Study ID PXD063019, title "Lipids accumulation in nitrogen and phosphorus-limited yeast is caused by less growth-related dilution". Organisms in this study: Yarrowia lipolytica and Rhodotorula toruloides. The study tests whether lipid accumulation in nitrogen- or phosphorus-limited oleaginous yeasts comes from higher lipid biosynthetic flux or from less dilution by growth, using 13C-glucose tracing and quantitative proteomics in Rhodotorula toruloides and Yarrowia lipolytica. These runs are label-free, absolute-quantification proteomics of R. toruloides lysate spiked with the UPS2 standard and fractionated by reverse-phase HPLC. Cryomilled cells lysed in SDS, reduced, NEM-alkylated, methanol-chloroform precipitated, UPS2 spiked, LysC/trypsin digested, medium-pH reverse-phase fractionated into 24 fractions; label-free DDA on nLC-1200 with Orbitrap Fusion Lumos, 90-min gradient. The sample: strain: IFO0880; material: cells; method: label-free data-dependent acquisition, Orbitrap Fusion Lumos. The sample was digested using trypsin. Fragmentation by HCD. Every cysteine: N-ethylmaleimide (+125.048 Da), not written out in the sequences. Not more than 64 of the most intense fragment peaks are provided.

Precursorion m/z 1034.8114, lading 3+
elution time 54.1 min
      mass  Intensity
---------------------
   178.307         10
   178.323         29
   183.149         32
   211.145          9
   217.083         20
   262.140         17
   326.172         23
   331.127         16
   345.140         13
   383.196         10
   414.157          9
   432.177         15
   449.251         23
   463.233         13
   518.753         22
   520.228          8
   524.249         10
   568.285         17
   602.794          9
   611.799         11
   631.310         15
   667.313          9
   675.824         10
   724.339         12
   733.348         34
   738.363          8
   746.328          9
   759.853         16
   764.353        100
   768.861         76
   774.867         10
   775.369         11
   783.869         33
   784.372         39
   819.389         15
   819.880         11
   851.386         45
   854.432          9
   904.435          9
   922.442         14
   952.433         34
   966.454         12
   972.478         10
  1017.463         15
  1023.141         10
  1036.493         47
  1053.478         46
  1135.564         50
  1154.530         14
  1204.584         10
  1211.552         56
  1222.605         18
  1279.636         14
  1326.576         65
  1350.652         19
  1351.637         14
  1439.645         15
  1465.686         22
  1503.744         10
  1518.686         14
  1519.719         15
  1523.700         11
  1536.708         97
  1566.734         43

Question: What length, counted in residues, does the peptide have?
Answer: 30 amino acid residues.

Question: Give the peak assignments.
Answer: 262.140 [y2 +DK]; 520.228 [y4 +EE]; 764.353 [y6 +PF]; 851.386 [y7 +S]; 952.433 [y8 +T]; 1053.478 [y9 +T]; 1154.530 [y10 +T]; 1211.552 [y11 +G]; 1326.576 [y12 +D]; 1439.645 [y13 +I]; 1536.708 [y14 +P]; 768.861 [y14^2]; 819.389 [y15^2 +T]; 449.251 [b4]; 1036.493 [b10]; 518.753 [b10^2]; 1135.564 [b11 +V]; 568.285 [b11^2]; 1222.605 [b12 +S]; 611.799 [b12^2]; 1279.636 [b13 +G]; 1350.652 [b14 +A]; 675.824 [b14^2]; 1465.686 [b15 +D]; 733.348 [b15^2]; 1566.734 [b16 +T]; 783.869 [b16^2]; 746.328 [y6-H2O]; 1518.686 [y14-H2O]; 759.853 [y14-H2O^2]; 1204.584 [b12-H2O]; 602.794 [b12-H2O^2]; 631.310 [b13-H2O^2]; 667.313 [b14-NH3^2]; 724.339 [b15-H2O^2]; 774.867 [b16-H2O^2]; 966.454 [b20-NH3^2]; 183.149 [internal PL-CO]; 211.145 [internal PL]; 217.083 [internal DT]; 326.172 [internal PID]; 331.127 [internal SGAD]; 345.140 [internal GADT]; 383.196 [internal PIDG]; 775.369 [b16-H2O^2 isotope]; 784.372 [b16^2 isotope]

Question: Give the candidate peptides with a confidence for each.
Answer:
1. TPLHPM(ox)ASGQVSGADTPIDGTTTSPFEEDK (confident)

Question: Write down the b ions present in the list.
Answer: b4, b10, b11, b12, b13, b14, b15 and b16.

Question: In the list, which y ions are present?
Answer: y2, y4, y6, y7, y8, y9, y10, y11, y12, y13, y14 and y15.

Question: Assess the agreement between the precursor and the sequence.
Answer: Since the calculated m/z is 1034.8118, the error works out to -0.4 ppm.

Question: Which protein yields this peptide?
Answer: Phosphatidylethanolamine N-methyltransferase (FGENESH: predicted gene_13.185, A0A0K3CLF7, Rhodotorula toruloides), residues 338 to 367 (shared; other genes: 1).